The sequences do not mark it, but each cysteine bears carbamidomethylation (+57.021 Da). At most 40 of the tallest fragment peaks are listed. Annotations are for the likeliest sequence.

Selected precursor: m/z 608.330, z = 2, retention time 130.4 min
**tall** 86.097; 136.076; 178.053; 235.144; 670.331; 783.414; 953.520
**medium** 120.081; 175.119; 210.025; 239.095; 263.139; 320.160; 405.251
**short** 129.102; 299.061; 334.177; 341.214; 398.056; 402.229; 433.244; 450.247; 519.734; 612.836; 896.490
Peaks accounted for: y1+ = 175.119, y3+ = 450.247, y5+ = 670.331, y6+ = 783.414, y8+ = 953.520, b2+ = 263.139, b3+ = 320.160, b4+ = 433.244, a2+ = 235.144, a4+ = 405.251, int LGY = 334.177, immonium L/I = 86.097, immonium F = 120.081, immonium Y = 136.076
Peptide: YVGILGYFQR (prob. 99%)
Matched intensity: 77%
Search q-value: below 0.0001
Protein: Saposin B-type domain-containing protein (spp-10, Q4JFH6)
Location: 226-235
Organism: Caenorhabditis elegans
Neutral mass: 1214.645 Da

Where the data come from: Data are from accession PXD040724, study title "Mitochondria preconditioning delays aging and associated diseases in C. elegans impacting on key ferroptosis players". The sample material stems from Caenorhabditis elegans. The sample: material: whole worms; extract: tryptic digest of worm lysate. Proteolytic enzyme: trypsin. The mass spectrometer used for acquisition was Q Exactive.